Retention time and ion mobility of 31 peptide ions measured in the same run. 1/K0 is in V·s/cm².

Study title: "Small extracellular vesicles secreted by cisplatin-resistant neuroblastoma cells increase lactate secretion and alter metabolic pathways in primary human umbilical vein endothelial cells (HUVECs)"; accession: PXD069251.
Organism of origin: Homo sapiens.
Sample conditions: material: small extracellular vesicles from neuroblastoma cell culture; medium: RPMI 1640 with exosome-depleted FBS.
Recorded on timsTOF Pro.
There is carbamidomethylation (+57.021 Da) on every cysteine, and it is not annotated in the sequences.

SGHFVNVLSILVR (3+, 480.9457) RT 46.4 min; 1/K0 = 0.788
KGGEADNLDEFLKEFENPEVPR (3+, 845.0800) RT 46.7 min; 1/K0 = 1.046
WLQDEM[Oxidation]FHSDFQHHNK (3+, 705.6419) RT 20.3 min; 1/K0 = 0.892
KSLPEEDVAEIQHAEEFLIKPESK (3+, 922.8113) RT 40.9 min; 1/K0 = 1.034
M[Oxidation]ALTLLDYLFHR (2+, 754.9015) RT 54.1 min; 1/K0 = 1.050
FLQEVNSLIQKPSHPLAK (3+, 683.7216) RT 31.5 min; 1/K0 = 0.920
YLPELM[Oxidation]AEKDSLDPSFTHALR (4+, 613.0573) RT 36.9 min; 1/K0 = 0.923
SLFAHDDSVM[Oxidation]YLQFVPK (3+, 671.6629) RT 42.8 min; 1/K0 = 0.852
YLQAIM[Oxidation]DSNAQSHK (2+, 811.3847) RT 14.2 min; 1/K0 = 1.101
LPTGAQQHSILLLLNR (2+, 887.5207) RT 38.8 min; 1/K0 = 1.142
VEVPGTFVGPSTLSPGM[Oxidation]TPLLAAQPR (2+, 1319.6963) RT 47.0 min; 1/K0 = 1.353
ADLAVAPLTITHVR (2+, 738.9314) RT 33.6 min; 1/K0 = 1.099
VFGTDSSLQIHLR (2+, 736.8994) RT 31.9 min; 1/K0 = 1.063
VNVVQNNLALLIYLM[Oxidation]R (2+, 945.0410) RT 54.4 min; 1/K0 = 1.144
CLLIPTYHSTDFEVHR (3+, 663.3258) RT 32.7 min; 1/K0 = 0.897
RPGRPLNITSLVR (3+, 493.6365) RT 23.4 min; 1/K0 = 0.848
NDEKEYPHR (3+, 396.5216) RT 8.8 min; 1/K0 = 0.703
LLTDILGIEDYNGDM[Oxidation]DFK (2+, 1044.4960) RT 50.5 min; 1/K0 = 1.180
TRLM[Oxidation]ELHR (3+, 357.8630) RT 9.5 min; 1/K0 = 0.680
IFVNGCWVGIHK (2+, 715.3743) RT 30.4 min; 1/K0 = 1.013
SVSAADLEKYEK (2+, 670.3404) RT 21.5 min; 1/K0 = 1.013
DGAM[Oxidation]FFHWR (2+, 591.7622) RT 32.2 min; 1/K0 = 0.897
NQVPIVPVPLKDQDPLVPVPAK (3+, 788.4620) RT 43.3 min; 1/K0 = 0.925
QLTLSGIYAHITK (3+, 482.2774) RT 35.7 min; 1/K0 = 0.812
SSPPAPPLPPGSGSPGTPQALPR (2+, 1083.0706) RT 31.5 min; 1/K0 = 1.216
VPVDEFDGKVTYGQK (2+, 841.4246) RT 23.8 min; 1/K0 = 1.073
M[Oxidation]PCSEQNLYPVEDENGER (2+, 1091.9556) RT 23.3 min; 1/K0 = 1.160
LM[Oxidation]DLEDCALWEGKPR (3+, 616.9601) RT 31.3 min; 1/K0 = 0.889
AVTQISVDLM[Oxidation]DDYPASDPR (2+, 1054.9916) RT 35.9 min; 1/K0 = 1.182
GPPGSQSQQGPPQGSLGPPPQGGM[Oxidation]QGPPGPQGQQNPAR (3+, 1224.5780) RT 22.6 min; 1/K0 = 1.057
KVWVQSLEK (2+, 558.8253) RT 19.0 min; 1/K0 = 0.876